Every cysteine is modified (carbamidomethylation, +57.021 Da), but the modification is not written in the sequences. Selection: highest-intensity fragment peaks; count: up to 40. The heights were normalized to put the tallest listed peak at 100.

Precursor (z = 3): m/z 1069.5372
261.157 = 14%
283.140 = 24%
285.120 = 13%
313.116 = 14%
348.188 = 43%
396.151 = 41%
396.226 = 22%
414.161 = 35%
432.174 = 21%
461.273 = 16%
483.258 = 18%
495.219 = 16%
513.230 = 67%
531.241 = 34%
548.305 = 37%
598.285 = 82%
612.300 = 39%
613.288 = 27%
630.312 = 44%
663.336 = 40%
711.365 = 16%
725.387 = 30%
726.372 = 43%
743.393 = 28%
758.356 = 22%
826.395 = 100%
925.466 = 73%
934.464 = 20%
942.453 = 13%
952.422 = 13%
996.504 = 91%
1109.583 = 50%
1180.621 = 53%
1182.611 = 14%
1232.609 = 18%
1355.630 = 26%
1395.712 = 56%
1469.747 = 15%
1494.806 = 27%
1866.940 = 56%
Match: ESNTVVLPANLSDPGSMVSQALAVYDSLSNK (0.99)
Chemical formula: C137H224N36O50S
Precursor error: +2.6 ppm
Backbone bonds with an ion: 16 of 30
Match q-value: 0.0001
Ion assignments:
261.157 = 14% y2
283.140 = 24% int(PAN)
285.120 = 13% unassigned
313.116 = 14% b3-H2O
348.188 = 43% y3
396.151 = 41% unassigned
396.226 = 22% int(LPAN)
414.161 = 35% b4-H2O
432.174 = 21% b4
461.273 = 16% y4
483.258 = 18% int(PANLS)
495.219 = 16% unassigned
513.230 = 67% b5-H2O
531.241 = 34% b5
548.305 = 37% y5
598.285 = 82% int(PANLSD)
612.300 = 39% b6-H2O
613.288 = 27% b6-NH3
630.312 = 44% b6
663.336 = 40% y6
711.365 = 16% unassigned
725.387 = 30% b7-H2O
726.372 = 43% b7-NH3
743.393 = 28% b7
758.356 = 22% unassigned
826.395 = 100% y7
925.466 = 73% y8
934.464 = 20% unassigned
942.453 = 13% unassigned
952.422 = 13% unassigned
996.504 = 91% y9
1109.583 = 50% y10
1180.621 = 53% y11
1182.611 = 14% unassigned
1232.609 = 18% y24^2
1355.630 = 26% unassigned
1395.712 = 56% y13
1469.747 = 15% unassigned
1494.806 = 27% unassigned
1866.940 = 56% y18

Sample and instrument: Digested with trypsin. Precursor fragmentation: HCD.